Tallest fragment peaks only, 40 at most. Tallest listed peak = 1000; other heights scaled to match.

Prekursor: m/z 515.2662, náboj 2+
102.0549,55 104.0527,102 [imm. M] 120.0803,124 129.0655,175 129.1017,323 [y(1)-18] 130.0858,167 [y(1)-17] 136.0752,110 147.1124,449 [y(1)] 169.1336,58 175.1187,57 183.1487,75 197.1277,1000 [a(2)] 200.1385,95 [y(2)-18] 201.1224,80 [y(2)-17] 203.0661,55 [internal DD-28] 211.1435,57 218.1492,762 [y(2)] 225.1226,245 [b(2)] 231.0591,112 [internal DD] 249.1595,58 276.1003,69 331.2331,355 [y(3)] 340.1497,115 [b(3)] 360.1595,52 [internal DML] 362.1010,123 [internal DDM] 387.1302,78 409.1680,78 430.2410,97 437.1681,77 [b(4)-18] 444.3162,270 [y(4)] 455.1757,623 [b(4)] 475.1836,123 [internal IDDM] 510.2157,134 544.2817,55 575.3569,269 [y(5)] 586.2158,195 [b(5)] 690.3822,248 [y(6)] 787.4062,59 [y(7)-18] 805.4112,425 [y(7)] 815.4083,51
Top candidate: (pyro)-QIDDMLIAK [0.99]
Mods: cyclisation to pyroglutamate on the N-terminus
Chemical formula: C45H76N10O15S
Calculated mass: 1028.5212 Da
Matched intensity: 83%
Bond coverage: 7 of 8
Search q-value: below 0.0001
From protein: Ribosome-recycling factor (frr, A0A6N2VAX6)
Location: 171-179
Stretches of unproven order: Q1-I2

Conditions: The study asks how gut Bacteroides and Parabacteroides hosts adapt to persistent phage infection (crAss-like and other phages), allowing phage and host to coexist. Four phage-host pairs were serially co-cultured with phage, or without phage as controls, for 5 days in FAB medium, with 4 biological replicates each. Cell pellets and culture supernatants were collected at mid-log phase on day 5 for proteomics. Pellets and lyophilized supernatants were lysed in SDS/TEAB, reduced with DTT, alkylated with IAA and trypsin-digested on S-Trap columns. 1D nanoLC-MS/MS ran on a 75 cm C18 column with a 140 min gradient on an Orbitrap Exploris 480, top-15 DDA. Proteins were proteolysed with trypsin. Fragment spectra were generated by HCD and measured on Orbitrap Exploris 480.